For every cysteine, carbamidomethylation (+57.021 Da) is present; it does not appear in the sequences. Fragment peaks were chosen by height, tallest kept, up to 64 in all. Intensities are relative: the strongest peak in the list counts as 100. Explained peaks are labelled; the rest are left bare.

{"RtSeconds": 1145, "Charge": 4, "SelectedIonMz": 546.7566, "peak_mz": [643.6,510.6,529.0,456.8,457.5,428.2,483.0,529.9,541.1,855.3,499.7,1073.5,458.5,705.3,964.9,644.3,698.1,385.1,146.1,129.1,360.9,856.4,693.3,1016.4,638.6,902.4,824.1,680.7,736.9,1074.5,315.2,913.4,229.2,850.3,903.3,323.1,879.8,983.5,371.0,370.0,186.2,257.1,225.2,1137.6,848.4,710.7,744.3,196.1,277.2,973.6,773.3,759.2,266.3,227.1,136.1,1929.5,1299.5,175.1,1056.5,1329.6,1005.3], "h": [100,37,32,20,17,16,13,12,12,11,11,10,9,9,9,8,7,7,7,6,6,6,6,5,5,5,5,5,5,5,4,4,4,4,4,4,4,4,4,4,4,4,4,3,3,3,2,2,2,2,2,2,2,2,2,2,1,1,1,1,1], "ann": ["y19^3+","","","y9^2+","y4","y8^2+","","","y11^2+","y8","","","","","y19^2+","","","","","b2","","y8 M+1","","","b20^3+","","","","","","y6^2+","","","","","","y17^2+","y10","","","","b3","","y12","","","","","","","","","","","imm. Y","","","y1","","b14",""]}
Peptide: AGQP(+15.99)GYRGDEGPAGPEGDKGPR
Posterior probability: 75%
Measured neutral mass: 2182.997 Da

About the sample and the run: The sample derives from Danio rerio. Sample details: material: extracellular vesicles. For digestion, trypsin was used. Precursors were fragmented using HCD; instrument: LTQ Orbitrap. Fragment tolerance: 0.5 m/z.